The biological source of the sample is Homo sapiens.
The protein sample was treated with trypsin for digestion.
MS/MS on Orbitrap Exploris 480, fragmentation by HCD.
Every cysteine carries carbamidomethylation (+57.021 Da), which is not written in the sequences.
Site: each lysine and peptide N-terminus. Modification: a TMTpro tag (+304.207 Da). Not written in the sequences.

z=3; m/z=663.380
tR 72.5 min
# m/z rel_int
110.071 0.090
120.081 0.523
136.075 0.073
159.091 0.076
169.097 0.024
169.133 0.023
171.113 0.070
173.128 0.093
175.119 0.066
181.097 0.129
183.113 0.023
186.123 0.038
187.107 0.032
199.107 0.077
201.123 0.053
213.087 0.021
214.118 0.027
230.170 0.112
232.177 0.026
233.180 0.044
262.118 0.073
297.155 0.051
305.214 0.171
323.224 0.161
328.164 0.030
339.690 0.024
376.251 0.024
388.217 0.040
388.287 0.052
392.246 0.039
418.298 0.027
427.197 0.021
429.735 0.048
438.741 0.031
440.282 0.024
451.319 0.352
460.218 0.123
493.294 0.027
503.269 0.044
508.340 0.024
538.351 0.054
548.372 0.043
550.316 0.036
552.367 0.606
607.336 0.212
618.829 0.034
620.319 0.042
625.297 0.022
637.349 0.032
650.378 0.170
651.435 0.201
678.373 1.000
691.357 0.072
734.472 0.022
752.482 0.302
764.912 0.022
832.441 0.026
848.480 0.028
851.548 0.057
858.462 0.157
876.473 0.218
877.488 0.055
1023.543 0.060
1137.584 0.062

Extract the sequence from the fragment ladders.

The precursor appears at m/z 663.380 with charge 3+; its neutral mass is 1987.118 Da.

The y-ion series, read from the C-terminus, with a start of 19.018 (water plus a proton):
y1 451.319: +432.301 = K(+304.21)
y2 552.367: +101.048 = T
y3 651.435: +99.068 = V
y4 752.482: +101.047 = T
y5 851.548: +99.066 = V
Interval from the last y ion to the full peptide (MH+): 1136.58 = a gap (residues unknown)

b series, reading in from the N-terminus, initial value a proton (1.007):
b1 392.246: +391.239 = S with the terminal +304.21
b2 493.294: +101.048 = T
b3 550.316: +57.022 = G
b4 607.336: +57.020 = G
b5 678.373: +71.037 = A
b7 876.473: +198.100 = maybe P + T; order not shown
b8 1023.543: +147.070 = F
b9 1137.584: +114.041 = N

These steps get as far as STGGA[198.100 Da]FNVTVTK, leaving the gaps open.

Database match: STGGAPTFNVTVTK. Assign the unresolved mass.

PT weighs 198.100, for the gap of 198.100.
Whole peptide: calculated 1987.124 Da, measured 1987.118.

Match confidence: firm, 99%
Marked peaks: 120.081: imm(F) | 169.097: int. AP | 171.113: int. PT-CO | 173.128: int. VT-CO | 181.097: int. PT-H2O | 183.113: int. VT-H2O | 186.123: int. NV-CO | 199.107: int. PT | 201.123: int. VT | 214.118: int. NV | 262.118: int. FN | 305.214: whole tag | 392.246: b1 | 451.319: y1 | 460.218: int. PTFN | 493.294: b2 | 550.316: b3 | 552.367: y2 | 607.336: b4 | 650.378: a5 | 651.435: y3 | 678.373: b5 | 734.472: y4-H2O | 752.482: y4 | 848.480: a7 | 851.548: y5 | 858.462: b7-H2O | 876.473: b7 | 1023.543: b8 | 1137.584: b9